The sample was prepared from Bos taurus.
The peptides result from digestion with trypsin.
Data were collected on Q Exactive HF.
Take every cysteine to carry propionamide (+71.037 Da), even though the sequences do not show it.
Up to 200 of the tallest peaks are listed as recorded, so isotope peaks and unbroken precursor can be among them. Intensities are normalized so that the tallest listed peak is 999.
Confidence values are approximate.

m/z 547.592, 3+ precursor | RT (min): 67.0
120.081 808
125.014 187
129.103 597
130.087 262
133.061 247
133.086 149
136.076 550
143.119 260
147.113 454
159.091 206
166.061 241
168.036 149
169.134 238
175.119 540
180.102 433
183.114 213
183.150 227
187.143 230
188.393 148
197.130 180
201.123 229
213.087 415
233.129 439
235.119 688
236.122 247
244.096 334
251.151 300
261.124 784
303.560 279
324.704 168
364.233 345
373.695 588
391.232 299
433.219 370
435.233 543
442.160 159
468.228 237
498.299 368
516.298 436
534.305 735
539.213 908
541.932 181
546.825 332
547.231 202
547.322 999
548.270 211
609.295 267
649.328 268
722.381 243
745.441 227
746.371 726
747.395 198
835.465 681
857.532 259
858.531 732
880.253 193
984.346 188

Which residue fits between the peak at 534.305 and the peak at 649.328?
Observed 115.023, residue mass 115.027, matched to aspartate (D).

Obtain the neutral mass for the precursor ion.
A neutral mass of 1639.754 Da follows from (m/z − 1.00728) × 3.

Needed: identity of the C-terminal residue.
Arginine (R)

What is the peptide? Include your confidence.
DQPYYDIPDVPYR
Confidence in the match: 99%

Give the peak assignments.
m/z 175.119: y1+
m/z 435.233: y3+
m/z 534.305: y4+
m/z 649.328: y5+
m/z 746.371: y6+
m/z 373.695: y6++
m/z 244.096: b2+
m/z 442.160: int YYD
m/z 539.213: int PYYD
m/z 136.076: imm Y

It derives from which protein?
Phosphatidylinositol 4-kinase alpha (PI4KA, O02811), residues 1028 to 1040 (other genes whose proteins hold it: 1).

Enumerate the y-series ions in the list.
y1, y3, y4, y5 and y6.

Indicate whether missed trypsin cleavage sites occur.
No missed cleavages.